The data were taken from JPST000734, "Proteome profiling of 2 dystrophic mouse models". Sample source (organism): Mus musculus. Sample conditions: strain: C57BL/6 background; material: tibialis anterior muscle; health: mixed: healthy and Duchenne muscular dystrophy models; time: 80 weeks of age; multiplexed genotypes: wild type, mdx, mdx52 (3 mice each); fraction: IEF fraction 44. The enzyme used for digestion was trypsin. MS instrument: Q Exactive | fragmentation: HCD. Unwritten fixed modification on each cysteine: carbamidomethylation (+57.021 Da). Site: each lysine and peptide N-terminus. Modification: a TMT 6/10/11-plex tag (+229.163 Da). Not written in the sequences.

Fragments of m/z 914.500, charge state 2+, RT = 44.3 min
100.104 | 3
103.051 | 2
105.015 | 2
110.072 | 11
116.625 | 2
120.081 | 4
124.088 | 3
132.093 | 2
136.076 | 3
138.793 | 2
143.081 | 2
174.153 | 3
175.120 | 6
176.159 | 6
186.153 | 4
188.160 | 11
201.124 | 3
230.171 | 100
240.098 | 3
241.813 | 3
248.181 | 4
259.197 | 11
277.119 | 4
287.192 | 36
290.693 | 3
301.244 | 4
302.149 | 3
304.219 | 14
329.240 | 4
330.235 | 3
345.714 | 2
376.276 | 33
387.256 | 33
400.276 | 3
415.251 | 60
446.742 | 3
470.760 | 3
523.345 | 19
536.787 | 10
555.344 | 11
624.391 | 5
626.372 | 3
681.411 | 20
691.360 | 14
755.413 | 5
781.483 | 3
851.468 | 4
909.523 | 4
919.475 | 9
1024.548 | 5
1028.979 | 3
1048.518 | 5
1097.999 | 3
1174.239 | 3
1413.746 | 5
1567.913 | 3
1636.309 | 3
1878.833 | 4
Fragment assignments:
  376.276 y1 +K
  523.345 y2 +F
  624.391 y3 +T
  681.411 y4 +G
  909.523 y6 +EV
  1024.548 y7 +D
  1413.746 y10 +P(ox)YI
  287.192 b1 +G
  415.251 b2 +Q
  691.360 b4 +P(ox)Y
  919.475 b6 +ID
  1048.518 b7 +E
  259.197 a1
  387.256 a2
  277.119 int(P(ox)Y)
  120.081 imm(F)
  136.076 imm(Y)
  230.171 whole tag
Best match: GQP(ox)YIDEVGTFK
How sure: likely, 75%
Observed mass: 1826.985 Da